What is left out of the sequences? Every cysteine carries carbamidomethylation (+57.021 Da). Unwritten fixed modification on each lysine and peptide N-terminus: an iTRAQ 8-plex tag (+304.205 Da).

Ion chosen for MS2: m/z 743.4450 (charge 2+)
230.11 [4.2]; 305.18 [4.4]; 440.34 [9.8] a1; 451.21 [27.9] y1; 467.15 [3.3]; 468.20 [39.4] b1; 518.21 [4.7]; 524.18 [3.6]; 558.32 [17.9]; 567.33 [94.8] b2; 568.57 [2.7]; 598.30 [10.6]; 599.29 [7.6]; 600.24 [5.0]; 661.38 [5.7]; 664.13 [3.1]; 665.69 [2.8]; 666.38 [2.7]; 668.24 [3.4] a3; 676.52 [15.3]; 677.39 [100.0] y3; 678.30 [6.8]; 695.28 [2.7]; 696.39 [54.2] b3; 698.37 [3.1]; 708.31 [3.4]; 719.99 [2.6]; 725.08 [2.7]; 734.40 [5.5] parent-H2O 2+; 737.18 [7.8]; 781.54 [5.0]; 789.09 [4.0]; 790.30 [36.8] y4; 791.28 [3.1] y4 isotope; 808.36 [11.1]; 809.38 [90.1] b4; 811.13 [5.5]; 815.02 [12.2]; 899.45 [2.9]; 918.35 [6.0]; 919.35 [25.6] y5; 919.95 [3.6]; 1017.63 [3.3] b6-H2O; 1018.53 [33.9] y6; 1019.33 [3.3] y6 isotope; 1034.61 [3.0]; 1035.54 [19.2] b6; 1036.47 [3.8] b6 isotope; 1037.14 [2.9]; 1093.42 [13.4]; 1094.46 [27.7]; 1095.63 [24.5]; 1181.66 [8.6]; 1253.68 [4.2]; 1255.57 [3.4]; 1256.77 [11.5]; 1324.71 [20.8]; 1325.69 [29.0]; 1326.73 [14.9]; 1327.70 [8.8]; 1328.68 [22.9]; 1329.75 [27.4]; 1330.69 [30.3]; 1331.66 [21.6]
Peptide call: YVELPEK, probability 98%
PTMs: only the fixed ones
Monoisotopic mass: 1484.8700 Da
Precursor error: +3.7 ppm
Explained intensity: 55%
Cleavages seen: 5 of 6
From protein: Pyrroline-5-carboxylate reductase (PRO3, P32263)
Location: 172-178
Taxon: Saccharomyces cerevisiae
Order not fixed by the main ion series: P5-E6

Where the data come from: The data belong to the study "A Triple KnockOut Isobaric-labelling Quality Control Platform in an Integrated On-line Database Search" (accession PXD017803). The sample was sourced from Saccharomyces cerevisiae. Enzymatic digestion was performed using trypsin. Peptides were fragmented with CID. Low-resolution MS/MS; allow 0.5 m/z on fragment masses.